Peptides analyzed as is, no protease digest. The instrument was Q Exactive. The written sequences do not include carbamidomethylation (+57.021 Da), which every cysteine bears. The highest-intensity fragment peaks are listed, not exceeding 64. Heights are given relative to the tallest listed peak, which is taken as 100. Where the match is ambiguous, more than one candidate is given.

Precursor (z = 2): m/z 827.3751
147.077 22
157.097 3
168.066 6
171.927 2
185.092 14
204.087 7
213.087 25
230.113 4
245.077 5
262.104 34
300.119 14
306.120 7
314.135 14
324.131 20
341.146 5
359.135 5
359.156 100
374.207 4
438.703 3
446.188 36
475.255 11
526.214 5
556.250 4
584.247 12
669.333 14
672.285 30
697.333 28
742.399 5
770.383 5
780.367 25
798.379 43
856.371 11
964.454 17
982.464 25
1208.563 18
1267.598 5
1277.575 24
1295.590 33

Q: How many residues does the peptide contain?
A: Residues: 15.

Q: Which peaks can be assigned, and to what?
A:
147.077 → y1
157.097 → int(PS-CO)
185.092 → int(PS)
213.087 → int(PD)
245.077 → y2-NH3
262.104 → y2
300.119 → int(SPD)
306.120 → b3-H2O
314.135 → int(SPE)
324.131 → b3
341.146 → y3-H2O
359.156 → y3
374.207 → int(PYL)
446.188 → y4
475.255 → int(PYLT)
526.214 → int(PESPD)
556.250 → a5
584.247 → b5
669.333 → a6
672.285 → y6
697.333 → b6
770.383 → a7
780.367 → b7-H2O
798.379 → b7
856.371 → y8
964.454 → b9-H2O
982.464 → b9
1208.563 → b11
1267.598 → a12
1277.575 → b12-H2O
1295.590 → b12

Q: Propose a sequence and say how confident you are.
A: {"GEHPYLTPSPESPDQ": 0.99}

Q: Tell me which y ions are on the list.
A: y1, y2, y3, y4, y6 and y8.

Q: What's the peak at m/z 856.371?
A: The ion observed at m/z 856.371 is y8. It represents the last 8 residues (PSPESPDQ), charge 1+.